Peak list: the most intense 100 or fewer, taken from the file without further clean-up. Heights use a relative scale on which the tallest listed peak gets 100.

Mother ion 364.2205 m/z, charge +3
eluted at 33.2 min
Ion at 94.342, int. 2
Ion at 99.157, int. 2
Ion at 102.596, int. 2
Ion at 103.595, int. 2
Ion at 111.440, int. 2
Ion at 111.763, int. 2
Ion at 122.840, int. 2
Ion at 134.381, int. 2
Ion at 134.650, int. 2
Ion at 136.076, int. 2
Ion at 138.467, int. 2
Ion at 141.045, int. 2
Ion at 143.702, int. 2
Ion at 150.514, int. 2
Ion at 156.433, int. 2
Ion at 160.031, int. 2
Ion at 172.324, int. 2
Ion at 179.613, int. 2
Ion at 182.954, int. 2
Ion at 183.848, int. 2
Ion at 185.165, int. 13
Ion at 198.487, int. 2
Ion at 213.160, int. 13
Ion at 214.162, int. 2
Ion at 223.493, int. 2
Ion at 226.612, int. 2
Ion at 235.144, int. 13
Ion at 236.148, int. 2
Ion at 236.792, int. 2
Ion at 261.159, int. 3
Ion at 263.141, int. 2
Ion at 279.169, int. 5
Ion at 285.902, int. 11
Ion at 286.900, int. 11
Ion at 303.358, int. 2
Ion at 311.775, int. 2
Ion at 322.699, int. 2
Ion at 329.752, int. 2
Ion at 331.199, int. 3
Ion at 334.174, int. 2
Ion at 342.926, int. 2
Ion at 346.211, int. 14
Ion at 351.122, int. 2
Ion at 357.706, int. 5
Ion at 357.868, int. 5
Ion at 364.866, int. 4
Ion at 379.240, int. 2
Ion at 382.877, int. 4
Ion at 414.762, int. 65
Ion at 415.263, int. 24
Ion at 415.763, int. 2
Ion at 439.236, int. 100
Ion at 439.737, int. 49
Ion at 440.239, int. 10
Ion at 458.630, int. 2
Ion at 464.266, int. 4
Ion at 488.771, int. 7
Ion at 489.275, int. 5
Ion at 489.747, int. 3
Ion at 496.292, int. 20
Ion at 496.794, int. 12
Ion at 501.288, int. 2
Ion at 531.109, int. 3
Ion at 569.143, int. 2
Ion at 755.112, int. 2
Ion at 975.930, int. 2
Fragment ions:
y5 2+: 322.699
y6 2+ +L: 379.240
y7 2+ +A: 414.762
y8 2+ +Y: 496.292
y8 3+: 331.199
b2 +VY: 263.141
b3 +A: 334.174
b5-H2O 2+: 279.169
a2: 235.144
immonium Y: 136.076
a2 iso1: 236.148
y7 2+ iso1: 415.263
y7 2+ iso2: 415.763
y8 2+ iso1: 496.794
Best match: VYALKRQGR
Estimated probability: 95%
Modifications: none
Calculated mass: 1089.6407 Da
Error: -1.0 ppm
Intensity explained: 33%
Bond coverage: 4 of 8
Protein's organism: Homo sapiens
Neutral mass: 1089.640 Da

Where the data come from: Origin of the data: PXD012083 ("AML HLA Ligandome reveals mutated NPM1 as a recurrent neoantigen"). Species sampled: Homo sapiens. Which protease was used? None; the peptides were measured undigested. Ions fragmented via CID.